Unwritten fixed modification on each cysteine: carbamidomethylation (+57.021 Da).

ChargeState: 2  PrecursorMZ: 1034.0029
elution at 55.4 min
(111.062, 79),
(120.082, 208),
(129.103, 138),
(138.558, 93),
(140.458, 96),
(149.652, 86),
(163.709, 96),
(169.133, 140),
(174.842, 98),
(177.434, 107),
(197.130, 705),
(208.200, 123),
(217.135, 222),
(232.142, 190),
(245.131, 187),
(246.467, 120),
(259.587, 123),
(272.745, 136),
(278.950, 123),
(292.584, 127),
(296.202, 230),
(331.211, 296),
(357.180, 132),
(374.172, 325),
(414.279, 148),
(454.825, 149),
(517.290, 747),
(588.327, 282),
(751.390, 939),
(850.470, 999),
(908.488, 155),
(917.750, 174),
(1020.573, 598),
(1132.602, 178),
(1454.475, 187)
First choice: VPFESEDNQ[Deamidated]GIVYAWVGR (prob. 35%); else VPFESEDN[Deamidated]QGIVYAWVGR (prob. 35%); else VPFESEDNQGIVYAWVGR with an M+1 precursor (prob. 15%)
Protein: Protein flightless-1 homolog (FLII, Q13045) | Residues: 1090-1107 | Taxon: Homo sapiens | Measured neutral mass: 2065.991 Da
Fragment matches (best match):
850.470  y7+
751.390  y6+
517.290  y4+
197.130  b2+
1020.573  y9+
374.172  int. PFE
331.211  y3+
588.327  y5+
217.135  int. PF-CO
120.082  immonium F
232.142  y2+
245.131  int. PF
1132.602  y10-NH3+
169.133  a2+

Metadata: Sample: Homo sapiens. The protease here was trypsin. The spectra were recorded with HCD fragmentation.